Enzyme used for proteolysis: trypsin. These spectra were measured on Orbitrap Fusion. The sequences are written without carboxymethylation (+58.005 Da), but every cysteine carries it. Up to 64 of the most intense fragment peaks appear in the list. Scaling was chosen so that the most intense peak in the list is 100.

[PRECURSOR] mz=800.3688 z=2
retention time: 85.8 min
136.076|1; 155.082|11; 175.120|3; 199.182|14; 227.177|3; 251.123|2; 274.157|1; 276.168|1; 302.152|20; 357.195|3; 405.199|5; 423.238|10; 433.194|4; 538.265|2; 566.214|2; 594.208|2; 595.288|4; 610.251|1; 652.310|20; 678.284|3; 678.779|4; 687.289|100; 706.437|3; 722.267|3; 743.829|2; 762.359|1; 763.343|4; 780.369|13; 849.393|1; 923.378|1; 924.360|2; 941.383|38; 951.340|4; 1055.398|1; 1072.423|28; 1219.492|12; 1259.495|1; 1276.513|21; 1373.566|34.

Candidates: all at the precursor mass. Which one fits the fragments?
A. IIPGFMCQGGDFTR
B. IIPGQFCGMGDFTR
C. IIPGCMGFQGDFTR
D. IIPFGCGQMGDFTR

IIPGFMCQGGDFTR (A). The matched b and y ions number 16 for A, 12 for B, 12 for C and 11 for D.

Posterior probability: 0.99
Fragment matches:
internal PG: 155.082
y1: 175.120
a2: 199.182
b2: 227.177
y2: 276.168
internal PGF: 302.152
y3: 423.238
internal PGFM: 433.194
y4: 538.265
internal PGFMC: 594.208
y5: 595.288
y10^2: 610.251
y6: 652.310
y12-H2O^2: 678.284
y12-NH3^2: 678.779
y12^2: 687.289
internal PGFMCQ: 722.267
y13^2: 743.829
y7-H2O: 762.359
y7-NH3: 763.343
y7: 780.369
y8-H2O: 923.378
y8-NH3: 924.360
y8: 941.383
y9-NH3: 1055.398
y9: 1072.423
y10: 1219.492
y11-NH3: 1259.495
y11: 1276.513
y12: 1373.566